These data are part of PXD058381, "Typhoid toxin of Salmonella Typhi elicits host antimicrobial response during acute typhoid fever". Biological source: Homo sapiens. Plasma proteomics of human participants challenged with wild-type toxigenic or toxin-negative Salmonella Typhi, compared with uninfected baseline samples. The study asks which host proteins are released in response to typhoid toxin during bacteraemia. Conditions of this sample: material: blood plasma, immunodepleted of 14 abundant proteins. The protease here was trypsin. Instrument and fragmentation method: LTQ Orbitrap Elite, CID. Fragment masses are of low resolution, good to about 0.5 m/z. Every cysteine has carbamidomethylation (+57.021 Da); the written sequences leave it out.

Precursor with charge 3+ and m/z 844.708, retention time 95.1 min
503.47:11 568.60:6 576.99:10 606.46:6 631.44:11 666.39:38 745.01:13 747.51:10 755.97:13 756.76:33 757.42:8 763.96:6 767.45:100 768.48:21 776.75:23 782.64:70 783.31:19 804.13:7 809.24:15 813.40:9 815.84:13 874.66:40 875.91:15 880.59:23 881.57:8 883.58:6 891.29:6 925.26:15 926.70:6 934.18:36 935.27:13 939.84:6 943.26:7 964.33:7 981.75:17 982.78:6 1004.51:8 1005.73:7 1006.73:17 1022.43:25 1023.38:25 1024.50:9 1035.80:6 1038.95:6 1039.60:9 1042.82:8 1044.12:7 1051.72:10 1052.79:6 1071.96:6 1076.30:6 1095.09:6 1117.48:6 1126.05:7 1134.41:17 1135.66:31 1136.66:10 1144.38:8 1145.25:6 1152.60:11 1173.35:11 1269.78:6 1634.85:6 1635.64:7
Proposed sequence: SCPTCTDSLLN(-nh3)GDFTITYDVNR - 0.35
Fragment ions: y6 767.45, b16-H2O++ 874.66, y5 666.39, b17++ 934.18, b10 1135.66, b9 1022.43, b14++ 776.75, y7 880.59, y6 M+1 768.48, b18-H2O++ 1006.73, y8 981.75, b17-H2O++ 925.26, y13++ 755.97, y4 503.47, b10 M+1 1136.66, b9-H2O 1004.51, y7 M+1 881.57, y17++ 964.33, b15-NH3 1635.64, y18++ 1044.12, b10-H2O 1117.48, b8-H2O 891.29, b5 606.46, b16++ 883.58, y8 M+1 982.78, b15-H2O 1634.85